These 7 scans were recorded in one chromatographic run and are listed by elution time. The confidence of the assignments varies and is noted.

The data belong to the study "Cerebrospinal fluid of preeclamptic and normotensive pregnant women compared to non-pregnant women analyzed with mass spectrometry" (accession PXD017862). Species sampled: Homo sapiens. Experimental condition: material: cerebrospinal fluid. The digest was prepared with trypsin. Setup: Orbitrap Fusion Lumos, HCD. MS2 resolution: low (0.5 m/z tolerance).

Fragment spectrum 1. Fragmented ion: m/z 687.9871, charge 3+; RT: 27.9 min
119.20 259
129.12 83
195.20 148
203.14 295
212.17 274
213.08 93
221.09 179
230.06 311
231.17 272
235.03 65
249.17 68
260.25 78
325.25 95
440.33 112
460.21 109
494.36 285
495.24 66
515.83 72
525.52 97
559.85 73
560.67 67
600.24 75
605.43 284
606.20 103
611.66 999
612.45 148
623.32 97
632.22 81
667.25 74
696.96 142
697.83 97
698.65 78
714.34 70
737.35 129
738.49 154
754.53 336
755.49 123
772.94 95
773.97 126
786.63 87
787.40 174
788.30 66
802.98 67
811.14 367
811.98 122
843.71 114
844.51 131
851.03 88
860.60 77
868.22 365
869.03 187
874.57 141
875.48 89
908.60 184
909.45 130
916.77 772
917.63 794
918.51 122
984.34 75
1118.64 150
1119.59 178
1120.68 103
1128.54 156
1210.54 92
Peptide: TQPN[+0.9840]LDNC[+57.0215]PFHDQPHLK (long shot); TQPNLDNC[+57.0215]PFHDQ[+0.9840]PHLK (long shot); TQPNLDN[+0.9840]C[+57.0215]PFHDQPHLK (long shot)
The peaks do not settle the modification site.
Protein: Cystatin-C (CST3, P01034)
Identified fragments (first sequence):
129.12,y1-H2O
212.17,b2-H2O
230.06,b2
260.25,y2
494.36,y4
495.24,y4 isotope
559.85,y9 2+
605.43,y5-NH3
611.66,y15 3+
696.96,y11 2+
737.35,y6
754.53,y12 2+
811.14,y13 2+
868.22,y14 2+
874.57,y7
875.48,y7 isotope
916.77,y15 2+
1118.64,y9

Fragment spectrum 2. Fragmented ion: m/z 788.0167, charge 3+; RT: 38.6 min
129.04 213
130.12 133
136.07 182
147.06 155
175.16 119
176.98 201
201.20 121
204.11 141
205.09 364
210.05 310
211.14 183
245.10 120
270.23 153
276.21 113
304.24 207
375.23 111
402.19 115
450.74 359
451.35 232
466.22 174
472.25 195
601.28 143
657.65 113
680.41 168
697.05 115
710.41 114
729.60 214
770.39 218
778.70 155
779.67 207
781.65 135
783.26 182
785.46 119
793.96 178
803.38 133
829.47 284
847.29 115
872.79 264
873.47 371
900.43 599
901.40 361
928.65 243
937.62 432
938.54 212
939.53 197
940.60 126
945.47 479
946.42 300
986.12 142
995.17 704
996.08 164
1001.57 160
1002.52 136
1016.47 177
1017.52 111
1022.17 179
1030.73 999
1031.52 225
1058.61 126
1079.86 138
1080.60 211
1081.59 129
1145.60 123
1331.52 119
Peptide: RGEQCVDIDECTIPPYCHQR (very likely)
Bonds covered: 6 of 19 | Protein: EGF-containing fibulin-like extracellular matrix protein 1 (EFEMP1, Q12805)
Identified fragments:
129.04,a1
136.07,imm. Y
175.16,y1
402.19,y6 2+
450.74,y7 2+
770.39,b7-H2O
803.38,y6
873.47,a8
900.43,y7
937.62,y16-H2O 2+
1016.47,b9
1017.52,b9 isotope
1030.73,b18 2+
1145.60,b10
1331.52,b12-H2O

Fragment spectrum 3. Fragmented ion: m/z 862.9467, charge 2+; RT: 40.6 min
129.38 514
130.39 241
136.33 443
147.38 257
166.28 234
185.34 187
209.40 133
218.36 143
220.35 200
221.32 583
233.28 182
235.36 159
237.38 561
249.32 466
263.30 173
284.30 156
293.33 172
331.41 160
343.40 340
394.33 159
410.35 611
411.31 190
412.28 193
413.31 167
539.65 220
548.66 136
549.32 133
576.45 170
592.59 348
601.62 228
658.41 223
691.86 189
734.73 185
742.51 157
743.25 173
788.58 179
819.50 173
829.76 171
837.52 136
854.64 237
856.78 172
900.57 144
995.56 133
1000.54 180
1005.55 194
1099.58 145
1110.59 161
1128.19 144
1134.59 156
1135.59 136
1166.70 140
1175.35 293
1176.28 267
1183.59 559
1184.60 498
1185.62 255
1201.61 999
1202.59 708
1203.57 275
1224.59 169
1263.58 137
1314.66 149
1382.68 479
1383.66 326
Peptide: KLTPGEVYNLATCSTK (likely)
Identified fragments:
129.38,y1-H2O
136.33,imm. Y
147.38,y1
343.40,b3
539.65,y5
742.51,y14 2+
819.50,y8-H2O
837.52,y8
1000.54,y9
1099.58,y10
1382.68,y13
1383.66,y13 isotope

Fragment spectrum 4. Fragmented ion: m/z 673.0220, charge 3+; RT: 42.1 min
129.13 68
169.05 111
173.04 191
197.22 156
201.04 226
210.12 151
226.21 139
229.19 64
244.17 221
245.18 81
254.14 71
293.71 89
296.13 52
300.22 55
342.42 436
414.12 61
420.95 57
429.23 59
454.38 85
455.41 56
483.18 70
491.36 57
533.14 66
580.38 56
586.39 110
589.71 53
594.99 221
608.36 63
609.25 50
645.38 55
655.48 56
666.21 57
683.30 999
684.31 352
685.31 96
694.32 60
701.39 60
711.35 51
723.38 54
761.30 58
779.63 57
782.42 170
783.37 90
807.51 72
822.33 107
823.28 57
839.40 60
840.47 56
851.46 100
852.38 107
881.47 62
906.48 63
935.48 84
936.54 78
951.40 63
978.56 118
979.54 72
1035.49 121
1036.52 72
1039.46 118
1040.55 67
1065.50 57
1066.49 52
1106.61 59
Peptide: TVVQ[+0.9840]PSVGAAAGPVVPPC[+57.0215]PGR (near certain)
Bonds covered: 10 of 20 | Protein: Alpha-2-HS-glycoprotein (AHSG, P02765)
Identified fragments:
173.04,a2
201.04,b2
293.71,y5 2+
300.22,b3
342.42,y6 2+
429.23,b4
586.39,y5
683.30,y6
684.31,y6 isotope
782.42,y7
783.37,y7 isotope
822.33,b9-H2O
823.28,b9-H2O isotope
881.47,y8
978.56,y9
979.54,y9 isotope
1035.49,y10
1036.52,y10 isotope
1039.46,b12
1040.55,b12 isotope
1106.61,y11

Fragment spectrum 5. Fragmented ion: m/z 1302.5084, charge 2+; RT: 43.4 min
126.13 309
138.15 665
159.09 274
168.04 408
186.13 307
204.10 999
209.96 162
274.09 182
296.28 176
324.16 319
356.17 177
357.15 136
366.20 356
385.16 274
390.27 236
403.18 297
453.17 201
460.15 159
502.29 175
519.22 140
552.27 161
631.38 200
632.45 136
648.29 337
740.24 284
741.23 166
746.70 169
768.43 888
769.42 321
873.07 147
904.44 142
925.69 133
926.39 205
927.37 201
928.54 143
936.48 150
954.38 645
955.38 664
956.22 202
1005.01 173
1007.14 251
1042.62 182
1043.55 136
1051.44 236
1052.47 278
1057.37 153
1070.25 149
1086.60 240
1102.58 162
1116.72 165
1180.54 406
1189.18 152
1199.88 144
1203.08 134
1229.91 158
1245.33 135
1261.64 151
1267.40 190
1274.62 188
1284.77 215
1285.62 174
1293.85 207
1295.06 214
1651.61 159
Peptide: DTWVEHWPEEDEC[+57.0215]QDEENQ[+0.9840]K (very likely); DTWVEHWPEEDEC[+57.0215]QDEEN[+0.9840]QK (long shot)
The peaks do not settle the modification site.
Bonds covered: 8 of 19 | Protein: Complement C3 (C3, P01024)
Identified fragments (first sequence):
159.09,imm. W
385.16,b3-H2O
390.27,y3
403.18,b3
502.29,b4
519.22,y4
631.38,b5
648.29,y5
768.43,b6
769.42,b6 isotope
926.39,a7
936.48,b7-H2O
954.38,b7
1051.44,y8 or b8
1180.54,b9 or y9
1293.85,p-H2O 2+

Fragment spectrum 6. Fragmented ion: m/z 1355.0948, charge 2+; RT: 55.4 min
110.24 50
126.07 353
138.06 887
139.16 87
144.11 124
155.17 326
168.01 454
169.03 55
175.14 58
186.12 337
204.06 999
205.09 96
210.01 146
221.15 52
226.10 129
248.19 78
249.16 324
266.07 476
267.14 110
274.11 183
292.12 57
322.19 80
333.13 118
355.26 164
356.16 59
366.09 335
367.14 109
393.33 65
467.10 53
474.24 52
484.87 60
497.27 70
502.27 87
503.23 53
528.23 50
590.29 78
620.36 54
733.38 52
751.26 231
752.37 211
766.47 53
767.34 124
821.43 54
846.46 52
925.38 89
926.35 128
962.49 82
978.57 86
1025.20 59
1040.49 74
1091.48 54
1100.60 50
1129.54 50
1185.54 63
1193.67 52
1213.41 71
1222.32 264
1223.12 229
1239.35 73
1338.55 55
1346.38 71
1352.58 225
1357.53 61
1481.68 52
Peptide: HQPQEFPTYVEPTN[+0.9840]DEIC[+57.0215]EAFR selected as M+1 (long shot); HQPQ[+0.9840]EFPTYVEPTN[+0.9840]DEIC[+57.0215]EAFR (long shot)
The extra dalton could be deamidation or an isotope peak.
Identified fragments (first sequence):
175.14,y1
248.19,b2-H2O
249.16,b2-NH3
266.07,b2
322.19,y2
393.33,y3
474.24,b4-NH3
620.36,b5
767.34,b6
846.46,b7-H2O
962.49,y16-H2O 2+
1222.32,y20 2+
1338.55,b11-H2O
1352.58,y11
1481.68,y12

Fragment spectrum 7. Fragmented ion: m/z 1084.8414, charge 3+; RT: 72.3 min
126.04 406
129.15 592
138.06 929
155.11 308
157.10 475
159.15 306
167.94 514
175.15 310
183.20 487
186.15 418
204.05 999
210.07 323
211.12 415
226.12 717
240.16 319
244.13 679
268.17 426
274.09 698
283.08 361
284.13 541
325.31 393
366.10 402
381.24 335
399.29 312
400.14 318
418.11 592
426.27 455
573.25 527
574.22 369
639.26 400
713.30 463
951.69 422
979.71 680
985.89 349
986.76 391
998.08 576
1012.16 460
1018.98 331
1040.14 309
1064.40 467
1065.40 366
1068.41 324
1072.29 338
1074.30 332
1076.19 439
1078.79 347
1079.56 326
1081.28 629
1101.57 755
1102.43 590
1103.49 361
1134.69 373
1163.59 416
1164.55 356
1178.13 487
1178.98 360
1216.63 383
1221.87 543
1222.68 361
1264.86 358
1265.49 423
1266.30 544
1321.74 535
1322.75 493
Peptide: GVSVGPILSSSASDIFC[+57.0215]DNEN[+0.9840]GPNFLFHNR selected as M+1 (very likely)
Bonds covered: 14 of 29 | Protein: Cartilage acidic protein 1 (CRTAC1, Q9NQ79)
Identified fragments:
129.15,a2
157.10,b2
175.15,y1
244.13,b3
400.14,b5
426.27,y3
573.25,y4
951.69,y25 3+
998.08,y16 2+
1076.19,b21 2+
1078.79,p-H2O 3+
1101.57,y9
1102.43,y9 isotope
1134.69,y19 2+
1178.13,y20 2+
1216.63,y10
1221.87,y21 2+
1265.49,y22 2+
1321.74,y23 2+